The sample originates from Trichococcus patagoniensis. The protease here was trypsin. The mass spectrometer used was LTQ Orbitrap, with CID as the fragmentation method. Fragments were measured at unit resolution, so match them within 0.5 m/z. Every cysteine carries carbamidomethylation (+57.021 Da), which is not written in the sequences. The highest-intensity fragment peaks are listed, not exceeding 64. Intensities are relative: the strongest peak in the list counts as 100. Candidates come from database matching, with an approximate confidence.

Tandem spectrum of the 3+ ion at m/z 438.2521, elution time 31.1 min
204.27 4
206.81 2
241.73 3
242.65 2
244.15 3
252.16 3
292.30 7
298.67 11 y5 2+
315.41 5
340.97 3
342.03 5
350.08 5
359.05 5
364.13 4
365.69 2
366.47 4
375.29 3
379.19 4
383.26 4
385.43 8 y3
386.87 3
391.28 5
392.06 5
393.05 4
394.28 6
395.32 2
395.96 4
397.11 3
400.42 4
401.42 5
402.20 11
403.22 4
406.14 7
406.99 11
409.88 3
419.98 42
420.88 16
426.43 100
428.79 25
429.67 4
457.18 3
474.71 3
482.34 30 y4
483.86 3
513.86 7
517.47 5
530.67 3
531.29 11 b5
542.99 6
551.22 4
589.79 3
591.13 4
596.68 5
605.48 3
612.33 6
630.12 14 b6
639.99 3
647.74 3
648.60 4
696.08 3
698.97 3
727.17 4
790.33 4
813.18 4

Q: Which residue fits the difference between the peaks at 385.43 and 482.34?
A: Delta = 96.91; match: proline (P) (residue mass 97.05).

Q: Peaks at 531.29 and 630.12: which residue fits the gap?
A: A residue mass of 99.07, that of valine (V), matches the observed gap of 98.83.

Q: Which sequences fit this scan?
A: QFAAIVSNPPIR (confidence 0.99)

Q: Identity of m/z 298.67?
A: The ion y5 2+ accounts for m/z 298.67: the last 5 residues (NPPIR), charge 2+.

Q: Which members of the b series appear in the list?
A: b5 and b6.